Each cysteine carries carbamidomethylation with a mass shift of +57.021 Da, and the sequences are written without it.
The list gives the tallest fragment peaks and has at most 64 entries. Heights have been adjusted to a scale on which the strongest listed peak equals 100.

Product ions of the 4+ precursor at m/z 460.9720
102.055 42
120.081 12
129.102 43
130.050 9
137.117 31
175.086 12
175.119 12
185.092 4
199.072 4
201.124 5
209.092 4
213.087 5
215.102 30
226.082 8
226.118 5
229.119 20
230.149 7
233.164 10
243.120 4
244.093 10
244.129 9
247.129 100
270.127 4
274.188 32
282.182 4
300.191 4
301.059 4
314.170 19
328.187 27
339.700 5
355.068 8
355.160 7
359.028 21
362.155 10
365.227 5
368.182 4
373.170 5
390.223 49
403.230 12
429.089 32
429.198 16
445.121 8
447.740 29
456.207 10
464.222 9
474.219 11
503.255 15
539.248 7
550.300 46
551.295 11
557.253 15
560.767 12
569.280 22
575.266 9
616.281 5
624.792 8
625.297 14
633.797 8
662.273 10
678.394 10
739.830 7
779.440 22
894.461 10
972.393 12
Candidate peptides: {"DKETTENEN(deam)TKFEVR": "high, 98%"}
Modifications: deamidation on N9
Formula: C76H121N21O32
Explained intensity: 48%
Precursor neutral mass: 1839.859 Da
Labelled peaks:
- 390.223: y6++
- 550.300: y4
- 102.055: immonium E
- 274.188: y2
- 447.740: y7++
- 779.440: y6
- 569.280: y9++
- 229.119: internal EV
- 503.255: y8-H2O++
- 557.253: b5-H2O
- 120.081: immonium F
- 403.230: y3
- 560.767: y9-NH3++
- 175.119: y1
- 474.219: b4
- 678.394: y5
- 244.093: internal EN
- 456.207: b4-H2O
- 894.461: y7
- 244.129: b2
- 575.266: b5
- 226.082: internal EN-H2O
- 633.797: y10++
- 624.792: y10-H2O++
- 230.149: internal TK
- 355.160: b3-H2O
- 373.170: b3
- 226.118: b2-H2O
- 339.700: y5++
- 201.124: internal EV-CO

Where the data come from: This sample is of Homo sapiens origin. Enzymatic digestion was performed using trypsin. Note that fragmentation was by HCD.